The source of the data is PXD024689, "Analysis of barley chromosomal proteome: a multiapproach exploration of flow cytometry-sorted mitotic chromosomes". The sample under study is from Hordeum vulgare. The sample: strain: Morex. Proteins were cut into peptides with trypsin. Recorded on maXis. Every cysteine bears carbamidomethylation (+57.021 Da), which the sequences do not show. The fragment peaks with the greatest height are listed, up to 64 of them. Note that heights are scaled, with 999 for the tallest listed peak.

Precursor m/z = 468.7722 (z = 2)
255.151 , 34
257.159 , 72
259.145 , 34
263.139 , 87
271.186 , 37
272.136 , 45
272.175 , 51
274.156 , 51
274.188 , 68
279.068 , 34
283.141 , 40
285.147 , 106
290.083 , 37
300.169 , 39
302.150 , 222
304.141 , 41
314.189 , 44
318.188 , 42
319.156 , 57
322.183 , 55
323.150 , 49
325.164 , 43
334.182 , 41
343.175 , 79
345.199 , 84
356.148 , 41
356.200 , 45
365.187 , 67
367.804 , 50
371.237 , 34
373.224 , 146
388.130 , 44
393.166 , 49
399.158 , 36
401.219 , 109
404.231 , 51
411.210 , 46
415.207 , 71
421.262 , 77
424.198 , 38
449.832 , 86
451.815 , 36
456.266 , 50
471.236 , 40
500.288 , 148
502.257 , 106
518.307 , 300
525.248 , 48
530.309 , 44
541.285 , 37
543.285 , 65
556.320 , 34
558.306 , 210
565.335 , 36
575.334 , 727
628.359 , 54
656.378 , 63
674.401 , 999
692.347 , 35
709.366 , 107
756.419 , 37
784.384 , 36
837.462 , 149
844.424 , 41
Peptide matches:
  VYVGPFVR	0.99
PTMs: none | Elemental formula: C46H69N11O10 | Theoretical neutral mass: 935.5229 Da | Intensity explained: 52% | Cleavages seen: 6 of 7 | Measured neutral mass: 935.530 Da
Explained peaks: [(274.19, "y2"), (421.26, "y3"), (518.31, "y4"), (575.33, "y5"), (674.40, "y6"), (837.46, "y7"), (263.14, "b2"), (257.16, "y2-NH3"), (404.23, "y3-NH3"), (558.31, "y5-NH3"), (401.22, "b4-H2O"), (302.15, "int GPF")]